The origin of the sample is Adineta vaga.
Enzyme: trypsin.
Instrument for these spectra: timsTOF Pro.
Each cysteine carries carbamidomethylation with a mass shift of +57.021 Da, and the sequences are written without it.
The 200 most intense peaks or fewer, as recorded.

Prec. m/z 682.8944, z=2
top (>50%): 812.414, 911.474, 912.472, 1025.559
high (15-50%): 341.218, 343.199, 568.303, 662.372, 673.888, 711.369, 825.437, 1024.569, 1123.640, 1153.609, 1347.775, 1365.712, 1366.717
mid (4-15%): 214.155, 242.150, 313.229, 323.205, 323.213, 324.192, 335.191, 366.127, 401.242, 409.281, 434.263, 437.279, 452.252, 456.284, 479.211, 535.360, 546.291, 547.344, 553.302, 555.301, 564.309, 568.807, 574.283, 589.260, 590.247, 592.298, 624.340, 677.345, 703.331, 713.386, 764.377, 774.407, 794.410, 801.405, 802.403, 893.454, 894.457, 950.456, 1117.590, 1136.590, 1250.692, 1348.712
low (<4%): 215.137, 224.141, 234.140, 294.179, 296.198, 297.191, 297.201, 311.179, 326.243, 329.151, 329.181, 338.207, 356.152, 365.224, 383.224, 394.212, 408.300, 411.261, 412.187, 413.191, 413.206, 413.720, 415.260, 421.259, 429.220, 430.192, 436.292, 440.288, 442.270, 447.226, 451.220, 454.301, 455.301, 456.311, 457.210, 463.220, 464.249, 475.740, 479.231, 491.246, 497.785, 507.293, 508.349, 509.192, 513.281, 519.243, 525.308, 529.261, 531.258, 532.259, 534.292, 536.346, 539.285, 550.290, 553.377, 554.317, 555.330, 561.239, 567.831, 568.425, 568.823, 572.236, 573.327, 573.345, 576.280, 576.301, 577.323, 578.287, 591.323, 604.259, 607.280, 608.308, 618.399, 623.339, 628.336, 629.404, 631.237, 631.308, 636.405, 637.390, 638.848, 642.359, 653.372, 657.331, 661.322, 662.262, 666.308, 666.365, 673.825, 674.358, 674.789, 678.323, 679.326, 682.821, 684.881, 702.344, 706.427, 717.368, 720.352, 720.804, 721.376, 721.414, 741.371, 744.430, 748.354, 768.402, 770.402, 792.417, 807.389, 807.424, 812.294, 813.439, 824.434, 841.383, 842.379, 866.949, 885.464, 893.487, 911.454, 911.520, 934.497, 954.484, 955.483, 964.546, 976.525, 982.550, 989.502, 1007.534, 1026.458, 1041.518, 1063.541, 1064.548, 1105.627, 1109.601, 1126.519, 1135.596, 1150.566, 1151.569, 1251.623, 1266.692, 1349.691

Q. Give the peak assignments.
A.
y2: 294.179
y3: 365.224
y4: 452.252
y5: 553.302
y6: 624.340
y7: 711.369
y8: 812.414
y9: 911.474
y10: 1024.569
y11: 1123.640
b2: 242.150
b3: 341.218
b4: 454.301
b5: 553.377
y8-18: 794.410
y9-18: 893.487
y10-17: 1007.534
y11-18: 1105.627
b2-18: 224.141
b3-18: 323.205
b3-17: 324.192
b4-18: 436.292
b4-17: 437.279
b5-18: 535.360
b5-17: 536.346
b6-18: 636.405
b6-17: 637.390
b10-18: 982.550
a2: 214.155
a3: 313.229
prec-18^2+: 673.888
internal LVI: 326.243
internal IVTS: 401.242
b4 isotope: 455.301
y9 isotope: 912.472

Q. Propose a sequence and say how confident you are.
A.
1. QLVIVTSATSAFK (confidence 99%)
Probable co-eluting peptide: LTSLWSTLNDSK (2+, m/z 682.86): b2 215.137, y5 576.301, y6 677.345, y7 764.377, y8 950.456, y9 1063.541, y11 1251.623